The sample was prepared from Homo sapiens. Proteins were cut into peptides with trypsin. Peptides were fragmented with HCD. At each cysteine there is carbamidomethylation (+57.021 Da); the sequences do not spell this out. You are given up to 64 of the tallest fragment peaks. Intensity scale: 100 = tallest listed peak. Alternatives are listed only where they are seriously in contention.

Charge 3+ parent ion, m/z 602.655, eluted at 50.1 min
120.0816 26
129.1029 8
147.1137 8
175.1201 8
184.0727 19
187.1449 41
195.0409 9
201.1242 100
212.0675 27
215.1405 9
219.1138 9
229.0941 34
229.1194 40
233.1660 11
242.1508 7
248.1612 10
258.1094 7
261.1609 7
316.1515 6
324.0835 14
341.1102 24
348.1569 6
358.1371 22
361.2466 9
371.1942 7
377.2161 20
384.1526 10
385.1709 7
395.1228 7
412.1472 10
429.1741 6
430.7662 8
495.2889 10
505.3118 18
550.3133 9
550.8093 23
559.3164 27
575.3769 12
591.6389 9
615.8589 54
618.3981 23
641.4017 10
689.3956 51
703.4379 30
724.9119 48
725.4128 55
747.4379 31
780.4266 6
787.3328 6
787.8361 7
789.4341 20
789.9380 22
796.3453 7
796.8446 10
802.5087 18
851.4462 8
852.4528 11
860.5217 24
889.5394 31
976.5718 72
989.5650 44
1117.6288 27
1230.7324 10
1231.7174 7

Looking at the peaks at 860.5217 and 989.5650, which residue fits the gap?
Here the gap is 129.0433, a match for glutamate (E) with its residue mass of 129.0426.

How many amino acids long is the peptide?
Number of residues: 15.

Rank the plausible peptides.
NNEAFLQELELKTTR
Probability correct: 99%
Could also be: -

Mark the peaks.
y1 = 175.12; y3 = 377.22; y4 = 505.31; y5 = 618.40; y6 = 747.44; y7 = 860.52; y7++ = 430.77; y8 = 989.57; y8++ = 495.29; y9 = 1117.63; y9++ = 559.32; y10++ = 615.86; y11++ = 689.40; y12++ = 724.91; y13++ = 789.43; b2 = 229.09; b3 = 358.14; b4 = 429.17; y9-H2O++ = 550.31; y9-NH3++ = 550.81; y13-H2O++ = 780.43; b2-NH3 = 212.07; b3-NH3 = 341.11; b4-NH3 = 412.15; AF internal = 219.11; FL-CO internal = 233.17; LQ internal = 242.15; QE internal = 258.11; FL internal = 261.16; EAF internal = 348.16; LQE internal = 371.19; F immonium = 120.08; y12++ isotope = 725.41; y13++ isotope = 789.94